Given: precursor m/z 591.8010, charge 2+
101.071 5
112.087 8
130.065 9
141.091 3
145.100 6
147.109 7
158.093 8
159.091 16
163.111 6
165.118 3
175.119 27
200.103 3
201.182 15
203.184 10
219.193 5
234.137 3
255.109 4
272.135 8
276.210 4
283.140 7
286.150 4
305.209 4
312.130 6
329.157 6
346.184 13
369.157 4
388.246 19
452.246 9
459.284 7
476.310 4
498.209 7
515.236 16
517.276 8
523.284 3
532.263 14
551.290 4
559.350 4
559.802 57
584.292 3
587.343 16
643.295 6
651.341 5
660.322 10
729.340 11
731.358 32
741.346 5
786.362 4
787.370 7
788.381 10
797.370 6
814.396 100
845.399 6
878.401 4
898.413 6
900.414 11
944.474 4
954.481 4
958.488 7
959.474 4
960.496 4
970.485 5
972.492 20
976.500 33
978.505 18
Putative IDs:
1) (+304.21)-M(+15.99)AQWGNR (very high, 98%)
Elemental formula: C43[13C]7H79N16[15N]O14S | Precursor error: -3.7 ppm | Explained intensity: 39% | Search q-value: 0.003 | Residues the ladder does not order: G5-N6
Explained peaks:
101.071,imm Q
112.087,imm R-NH3
158.093,y(1)-NH3
159.091,imm W
175.119,y(1)
272.135,y(2)-NH3
329.157,y(3)-NH3
346.184,y(3)
452.246,b(1)
459.284,b(2)-CH4SO
515.236,y(4)-NH3
523.284,b(2)
532.263,y(4)
559.802,precursor-CH4SO++
587.343,b(3)-CH4SO
643.295,y(5)-NH3
651.341,b(3)
660.322,y(5)
731.358,y(6)

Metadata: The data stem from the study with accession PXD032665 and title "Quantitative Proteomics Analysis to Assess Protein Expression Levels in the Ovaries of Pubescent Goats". The sample derives from Capra hircus. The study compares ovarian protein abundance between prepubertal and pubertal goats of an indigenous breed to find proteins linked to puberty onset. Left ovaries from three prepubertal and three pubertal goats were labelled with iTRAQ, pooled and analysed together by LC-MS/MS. The sample: strain: Anhui white goat; material: ovary; itraq mix: prepubertal and pubertal ovaries. Digested with trypsin. The experiment used Q Exactive HF as its mass spectrometer.